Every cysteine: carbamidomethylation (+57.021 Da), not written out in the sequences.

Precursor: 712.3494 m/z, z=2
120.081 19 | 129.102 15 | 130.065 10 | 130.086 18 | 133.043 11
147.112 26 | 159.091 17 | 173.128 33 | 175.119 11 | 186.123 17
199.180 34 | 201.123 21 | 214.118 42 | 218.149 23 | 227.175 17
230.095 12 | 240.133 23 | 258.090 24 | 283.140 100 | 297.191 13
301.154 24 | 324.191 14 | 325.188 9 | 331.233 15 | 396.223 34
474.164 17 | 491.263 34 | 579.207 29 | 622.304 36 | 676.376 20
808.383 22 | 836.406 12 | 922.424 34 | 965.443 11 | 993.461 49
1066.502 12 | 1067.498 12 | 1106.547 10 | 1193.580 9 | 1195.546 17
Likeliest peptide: GPGLFFILPCTDS
How sure: 0.60
Neutral mass: 1422.684 Da
Fragment matches: F immonium = 120.08 | C(cam) immonium = 133.04 | a4+ = 297.19 | b4+ = 325.19 | y5+ = 579.21

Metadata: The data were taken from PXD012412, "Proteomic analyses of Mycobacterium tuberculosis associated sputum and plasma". Species in the dataset: Mycobacterium tuberculosis and Homo sapiens. Sample conditions: extract: FASP tryptic digest. Peptides were produced with trypsin as the protease. Data were collected with HCD fragmentation on Q Exactive.